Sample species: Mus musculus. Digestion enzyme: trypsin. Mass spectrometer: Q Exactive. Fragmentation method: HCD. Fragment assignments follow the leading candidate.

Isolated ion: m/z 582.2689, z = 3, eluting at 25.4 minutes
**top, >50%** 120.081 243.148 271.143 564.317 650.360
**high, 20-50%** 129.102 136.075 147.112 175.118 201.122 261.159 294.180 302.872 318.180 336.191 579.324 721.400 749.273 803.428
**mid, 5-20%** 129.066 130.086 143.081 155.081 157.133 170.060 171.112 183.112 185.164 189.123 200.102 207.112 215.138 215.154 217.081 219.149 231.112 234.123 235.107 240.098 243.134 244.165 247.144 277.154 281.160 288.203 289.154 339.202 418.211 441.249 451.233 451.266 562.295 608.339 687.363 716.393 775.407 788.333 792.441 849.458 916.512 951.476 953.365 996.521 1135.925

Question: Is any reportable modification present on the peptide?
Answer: Yes, list oxidation on M5.

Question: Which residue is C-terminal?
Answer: R = arginine.

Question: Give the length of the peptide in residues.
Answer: 16 amino acid residues.

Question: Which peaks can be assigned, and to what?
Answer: imm(F) = 120.081 | imm(Y) = 136.075 | y1 = 175.118 | internal-GAA = 200.102 | b2 = 217.081 | y2 = 288.203 | y3 = 451.266 | y4-NH3 = 562.295 | y4 = 579.324 | y5 = 650.360 | y6 = 721.400 | b7 = 749.273 | y7-NH3 = 775.407 | y7 = 792.441 | y8 = 849.458 | b9 = 953.365 | y9 = 996.521

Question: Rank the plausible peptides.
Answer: TDAQM[Oxidation]ADFGAAAQYLR
How sure: firm
Runners-up: none

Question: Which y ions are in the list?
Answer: y1, y2, y3, y4, y5, y6, y7, y8 and y9.